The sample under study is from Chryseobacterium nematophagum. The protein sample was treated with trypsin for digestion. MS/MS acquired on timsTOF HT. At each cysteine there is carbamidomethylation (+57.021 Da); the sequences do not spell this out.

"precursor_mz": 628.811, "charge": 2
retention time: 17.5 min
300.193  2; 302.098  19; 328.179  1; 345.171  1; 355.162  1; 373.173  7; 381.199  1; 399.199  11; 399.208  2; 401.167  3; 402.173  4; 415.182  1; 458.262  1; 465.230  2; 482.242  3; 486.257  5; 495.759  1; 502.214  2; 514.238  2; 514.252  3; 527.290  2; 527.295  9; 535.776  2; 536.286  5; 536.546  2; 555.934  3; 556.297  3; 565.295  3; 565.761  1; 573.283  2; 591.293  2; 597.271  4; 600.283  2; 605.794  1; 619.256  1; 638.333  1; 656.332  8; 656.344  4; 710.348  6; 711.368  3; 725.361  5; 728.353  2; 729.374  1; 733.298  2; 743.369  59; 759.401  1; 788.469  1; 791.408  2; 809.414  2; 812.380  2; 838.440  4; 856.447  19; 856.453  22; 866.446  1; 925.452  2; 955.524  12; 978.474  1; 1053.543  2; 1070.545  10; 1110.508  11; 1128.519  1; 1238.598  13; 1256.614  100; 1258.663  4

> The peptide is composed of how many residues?
A total of 11 residues.

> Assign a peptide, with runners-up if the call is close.
GEDVISEKHDK, 99%

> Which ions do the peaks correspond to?
300.193,int VIS
302.098,b3
373.173,a4
399.199,y3
401.167,b4
458.262,int ISEK
486.257,a5
514.252,b5
527.295,y4
535.776,y9^2
591.293,y10-18^2
638.333,y5-18
656.332,y5
725.361,y6-18
743.369,y6
838.440,y7-18
856.453,y7
955.524,y8
1070.545,y9
1110.508,b10
1256.614,prec